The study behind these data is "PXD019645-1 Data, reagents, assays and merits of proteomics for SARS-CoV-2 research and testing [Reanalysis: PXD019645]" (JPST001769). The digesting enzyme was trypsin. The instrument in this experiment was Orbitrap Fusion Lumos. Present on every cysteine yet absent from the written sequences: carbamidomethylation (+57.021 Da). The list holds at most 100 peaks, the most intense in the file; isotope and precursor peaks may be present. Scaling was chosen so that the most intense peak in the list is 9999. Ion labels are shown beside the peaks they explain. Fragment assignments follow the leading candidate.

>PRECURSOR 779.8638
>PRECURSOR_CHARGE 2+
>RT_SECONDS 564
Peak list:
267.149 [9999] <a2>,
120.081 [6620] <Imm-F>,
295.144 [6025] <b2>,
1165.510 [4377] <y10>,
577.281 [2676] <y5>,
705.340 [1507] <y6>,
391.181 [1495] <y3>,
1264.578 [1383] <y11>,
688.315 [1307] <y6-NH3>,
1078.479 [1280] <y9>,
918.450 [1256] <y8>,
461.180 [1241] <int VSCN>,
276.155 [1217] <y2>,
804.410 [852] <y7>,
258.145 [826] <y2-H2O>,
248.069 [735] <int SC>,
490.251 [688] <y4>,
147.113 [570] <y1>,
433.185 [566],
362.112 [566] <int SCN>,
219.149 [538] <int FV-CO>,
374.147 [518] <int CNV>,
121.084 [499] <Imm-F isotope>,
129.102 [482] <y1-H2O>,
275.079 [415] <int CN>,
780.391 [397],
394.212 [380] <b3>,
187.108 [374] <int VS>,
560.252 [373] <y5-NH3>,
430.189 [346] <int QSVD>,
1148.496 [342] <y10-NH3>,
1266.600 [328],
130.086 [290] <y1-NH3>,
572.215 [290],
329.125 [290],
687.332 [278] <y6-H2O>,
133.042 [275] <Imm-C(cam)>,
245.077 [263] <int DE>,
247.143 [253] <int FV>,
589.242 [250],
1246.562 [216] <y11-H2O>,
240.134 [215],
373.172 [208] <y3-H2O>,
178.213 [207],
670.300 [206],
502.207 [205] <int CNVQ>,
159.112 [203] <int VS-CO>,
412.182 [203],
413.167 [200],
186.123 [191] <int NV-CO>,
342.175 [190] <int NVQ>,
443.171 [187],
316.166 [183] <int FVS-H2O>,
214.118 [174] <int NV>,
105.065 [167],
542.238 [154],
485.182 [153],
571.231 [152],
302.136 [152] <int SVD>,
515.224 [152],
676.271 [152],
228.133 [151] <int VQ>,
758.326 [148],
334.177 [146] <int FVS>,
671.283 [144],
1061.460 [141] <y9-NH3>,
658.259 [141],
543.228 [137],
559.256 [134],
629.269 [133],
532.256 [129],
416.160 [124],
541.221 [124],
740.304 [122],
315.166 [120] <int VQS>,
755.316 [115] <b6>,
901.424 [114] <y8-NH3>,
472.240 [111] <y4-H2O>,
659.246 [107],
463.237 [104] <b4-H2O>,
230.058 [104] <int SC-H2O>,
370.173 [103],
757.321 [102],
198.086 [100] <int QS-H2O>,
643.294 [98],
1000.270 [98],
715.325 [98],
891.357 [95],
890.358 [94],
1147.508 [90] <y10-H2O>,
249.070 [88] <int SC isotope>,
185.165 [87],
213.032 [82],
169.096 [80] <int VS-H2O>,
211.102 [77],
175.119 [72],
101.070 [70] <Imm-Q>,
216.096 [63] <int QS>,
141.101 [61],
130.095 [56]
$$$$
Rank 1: FFVSCNVQSVDEK (0.99)
Elemental formula: C68H103N17O23S
Monoisotopic mass: 1557.7133 Da
Precursor error: -0.2 ppm
Explained intensity: 89%
Bonds covered: 11 of 12
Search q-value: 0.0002
Observed mass: 1557.713 Da